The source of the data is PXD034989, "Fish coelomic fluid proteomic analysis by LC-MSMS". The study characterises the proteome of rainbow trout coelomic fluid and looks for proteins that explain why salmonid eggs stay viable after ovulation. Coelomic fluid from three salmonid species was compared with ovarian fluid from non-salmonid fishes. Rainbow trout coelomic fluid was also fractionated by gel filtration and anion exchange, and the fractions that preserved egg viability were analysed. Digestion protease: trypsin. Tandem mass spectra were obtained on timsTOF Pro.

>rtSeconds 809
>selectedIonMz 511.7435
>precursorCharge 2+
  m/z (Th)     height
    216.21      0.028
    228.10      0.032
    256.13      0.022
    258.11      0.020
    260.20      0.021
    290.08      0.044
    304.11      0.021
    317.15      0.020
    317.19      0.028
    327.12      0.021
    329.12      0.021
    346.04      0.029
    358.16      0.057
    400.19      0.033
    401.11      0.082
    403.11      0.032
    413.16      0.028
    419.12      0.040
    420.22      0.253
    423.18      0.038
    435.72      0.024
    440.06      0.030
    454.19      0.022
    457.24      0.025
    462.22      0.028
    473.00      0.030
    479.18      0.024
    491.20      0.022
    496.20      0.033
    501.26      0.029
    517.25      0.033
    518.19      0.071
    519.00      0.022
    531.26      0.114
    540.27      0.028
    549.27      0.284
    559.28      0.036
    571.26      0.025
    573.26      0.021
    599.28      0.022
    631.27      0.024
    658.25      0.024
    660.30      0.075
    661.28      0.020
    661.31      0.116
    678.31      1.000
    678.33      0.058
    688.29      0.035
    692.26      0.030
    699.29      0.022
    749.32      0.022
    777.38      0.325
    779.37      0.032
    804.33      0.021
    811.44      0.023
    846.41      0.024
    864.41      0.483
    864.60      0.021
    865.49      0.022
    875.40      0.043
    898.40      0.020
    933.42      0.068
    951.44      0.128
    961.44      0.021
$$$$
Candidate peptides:
1. ASSVEEC[Carbamidomethyl]IK	99%
Formula: C41H71N11O17S; Intensity explained: 66%; Cleavages seen: 7 of 8; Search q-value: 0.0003; Precursor neutral mass: 1021.472 Da
Fragment assignments:
* 228.10 = b3-H2O
* 260.20 = y2
* 290.08 = int(EC[Carbamidomethyl])
* 358.16 = int(VEE)
* 420.22 = y3
* 531.26 = y4-H2O
* 549.27 = y4
* 660.30 = y5-H2O
* 661.28 = y5-NH3
* 678.31 = y5
* 777.38 = y6
* 846.41 = y7-H2O
* 864.41 = y7
* 933.42 = y8-H2O
* 951.44 = y8